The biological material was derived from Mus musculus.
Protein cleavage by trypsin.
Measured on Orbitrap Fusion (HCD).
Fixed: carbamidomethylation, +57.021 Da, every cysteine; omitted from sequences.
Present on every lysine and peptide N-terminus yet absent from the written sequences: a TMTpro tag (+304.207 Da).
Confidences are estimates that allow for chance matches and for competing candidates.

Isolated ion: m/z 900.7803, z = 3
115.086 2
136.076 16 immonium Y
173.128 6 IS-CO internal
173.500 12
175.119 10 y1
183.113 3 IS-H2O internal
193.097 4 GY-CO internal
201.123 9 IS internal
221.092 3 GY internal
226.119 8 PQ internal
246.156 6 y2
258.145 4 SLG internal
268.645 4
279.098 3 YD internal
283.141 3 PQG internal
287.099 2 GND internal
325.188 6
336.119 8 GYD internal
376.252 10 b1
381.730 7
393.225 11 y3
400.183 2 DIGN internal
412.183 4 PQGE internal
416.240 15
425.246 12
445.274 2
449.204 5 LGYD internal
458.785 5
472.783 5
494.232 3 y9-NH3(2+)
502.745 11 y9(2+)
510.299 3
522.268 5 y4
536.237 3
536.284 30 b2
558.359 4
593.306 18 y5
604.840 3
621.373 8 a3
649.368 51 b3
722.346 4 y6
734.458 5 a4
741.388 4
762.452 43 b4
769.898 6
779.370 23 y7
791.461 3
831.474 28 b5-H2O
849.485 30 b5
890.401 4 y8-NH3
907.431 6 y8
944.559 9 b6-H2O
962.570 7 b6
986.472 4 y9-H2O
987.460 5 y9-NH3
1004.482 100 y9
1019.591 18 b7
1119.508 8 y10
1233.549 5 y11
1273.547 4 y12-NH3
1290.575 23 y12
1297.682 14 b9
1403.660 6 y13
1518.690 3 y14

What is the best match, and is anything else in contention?
1. ACLISLGYDIGNDPQGEAEFAR (confidence 0.99)

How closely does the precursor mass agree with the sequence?
The error is +0.2 ppm relative to the theoretical m/z of 900.7801.

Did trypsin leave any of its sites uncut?
The peptide contains none.

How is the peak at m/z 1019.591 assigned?
m/z 1019.591 represents b7, namely the first 7 residues (ACLISLG), charge 1+.